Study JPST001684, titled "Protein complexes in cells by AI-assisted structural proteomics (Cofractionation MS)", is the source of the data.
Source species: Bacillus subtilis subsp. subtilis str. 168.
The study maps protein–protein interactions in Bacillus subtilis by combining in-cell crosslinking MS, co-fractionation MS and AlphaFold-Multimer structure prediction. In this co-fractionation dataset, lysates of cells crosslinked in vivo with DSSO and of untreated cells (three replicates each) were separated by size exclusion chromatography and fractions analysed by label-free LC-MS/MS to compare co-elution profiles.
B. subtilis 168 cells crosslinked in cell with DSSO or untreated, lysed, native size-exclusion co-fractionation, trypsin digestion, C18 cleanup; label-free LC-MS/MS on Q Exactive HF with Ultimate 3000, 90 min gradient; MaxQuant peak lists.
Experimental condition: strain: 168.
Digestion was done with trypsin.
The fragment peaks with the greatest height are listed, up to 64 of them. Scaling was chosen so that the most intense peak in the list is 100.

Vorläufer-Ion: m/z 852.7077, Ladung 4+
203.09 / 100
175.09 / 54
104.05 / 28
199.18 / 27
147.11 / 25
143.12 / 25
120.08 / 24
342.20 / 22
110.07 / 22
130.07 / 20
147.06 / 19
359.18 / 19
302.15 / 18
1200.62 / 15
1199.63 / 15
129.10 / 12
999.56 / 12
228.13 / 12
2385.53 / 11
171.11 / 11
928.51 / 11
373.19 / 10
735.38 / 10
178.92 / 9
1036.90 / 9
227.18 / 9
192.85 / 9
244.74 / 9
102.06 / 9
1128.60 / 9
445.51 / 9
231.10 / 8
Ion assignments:
203.09,b2
175.09,a2
104.05,Imm-M
199.18,internal-II-CO
147.11,y1
143.12,internal-AV-CO
120.08,Imm-F
342.20,internal-IID
110.07,Imm-H
359.18,b4
302.15,b3
129.10,y1-H2O
228.13,internal-LN
171.11,internal-AV
227.18,internal-II
Rank 1: MAVGLGADVTIIDLNADRLRQLDDIFGHQIK
Match probability: 60%
Next best: -
Observed mass: 3406.802 Da